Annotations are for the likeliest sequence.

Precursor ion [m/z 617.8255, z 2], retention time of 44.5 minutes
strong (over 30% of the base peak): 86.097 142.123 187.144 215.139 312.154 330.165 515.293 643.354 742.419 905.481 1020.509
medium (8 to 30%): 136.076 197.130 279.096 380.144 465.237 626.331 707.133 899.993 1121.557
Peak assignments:
- y5, 515.293
- y6 +Q, 643.354
- y7 +V, 742.419
- y8 +Y, 905.481
- y9 +D, 1020.509
- y10 +T, 1121.557
- b2 +LT, 215.139
- b3 +D, 330.165
- b2-H2O, 197.130
- b3-H2O, 312.154
- a2, 187.144
- int DY, 279.096
- int TDY, 380.144
- Imm-L/I, 86.097
- Imm-Y, 136.076
Rank 1: LTDYVQPSGVR (0.99)
Calculated monoisotopic mass: 1233.6354 Da
Backbone bonds with an ion: 6 of 10
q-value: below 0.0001
Observed mass: 1233.636 Da
Residues the ladder does not order: P7-R11

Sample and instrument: The biological source of the sample is Microbacterium sp. Recorded for this sample: strain: Viu2A. Protein digestion was performed with trypsin. Mass spectrometer: Q Exactive HF.